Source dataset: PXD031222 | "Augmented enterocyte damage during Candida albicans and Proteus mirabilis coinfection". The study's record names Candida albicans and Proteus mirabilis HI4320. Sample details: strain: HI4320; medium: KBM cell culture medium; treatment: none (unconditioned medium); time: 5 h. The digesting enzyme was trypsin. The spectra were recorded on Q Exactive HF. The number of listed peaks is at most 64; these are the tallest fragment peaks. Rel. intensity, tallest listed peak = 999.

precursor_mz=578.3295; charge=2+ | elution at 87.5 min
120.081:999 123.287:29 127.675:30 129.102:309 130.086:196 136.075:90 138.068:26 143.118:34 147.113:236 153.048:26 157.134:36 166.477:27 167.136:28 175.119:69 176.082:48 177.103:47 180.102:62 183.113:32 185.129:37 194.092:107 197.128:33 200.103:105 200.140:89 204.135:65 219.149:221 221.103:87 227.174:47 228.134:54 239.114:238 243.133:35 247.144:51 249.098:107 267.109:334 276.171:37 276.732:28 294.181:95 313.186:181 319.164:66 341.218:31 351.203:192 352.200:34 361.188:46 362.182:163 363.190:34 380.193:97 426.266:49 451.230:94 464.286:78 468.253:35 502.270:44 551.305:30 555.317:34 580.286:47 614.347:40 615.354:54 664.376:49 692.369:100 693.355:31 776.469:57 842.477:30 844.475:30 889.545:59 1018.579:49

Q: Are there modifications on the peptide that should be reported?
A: No, none.

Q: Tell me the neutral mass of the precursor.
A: By the relation M = (m/z − 1.00728) × 2, M is 1154.644 Da.

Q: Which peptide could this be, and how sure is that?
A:
- HELAQLLGFK, probability 99%

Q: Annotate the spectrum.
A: 147.113 is y1, 294.181 is y2, 351.203 is y3, 464.286 is y4, 776.469 is y7, 889.545 is y8, 267.109 is b2, 380.193 is b3, 451.230 is b4, 692.369 is b6, 129.102 is y1-H2O, 130.086 is y1-NH3, 276.171 is y2-H2O, 249.098 is b2-H2O, 362.182 is b3-H2O, 844.475 is b8-H2O, 239.114 is a2, 352.200 is a3, 664.376 is a6, 157.134 is internal LA-CO, 185.129 is internal LA, 200.103 is internal AQ, 227.174 is internal LL, 243.133 is internal EL, 313.186 is internal LAQ, 120.081 is imm F

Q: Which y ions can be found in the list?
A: y1, y2, y3, y4, y7 and y8.

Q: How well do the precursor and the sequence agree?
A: The deviation from the calculated m/z of 578.3297 is -0.3 ppm.

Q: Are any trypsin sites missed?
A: It has none.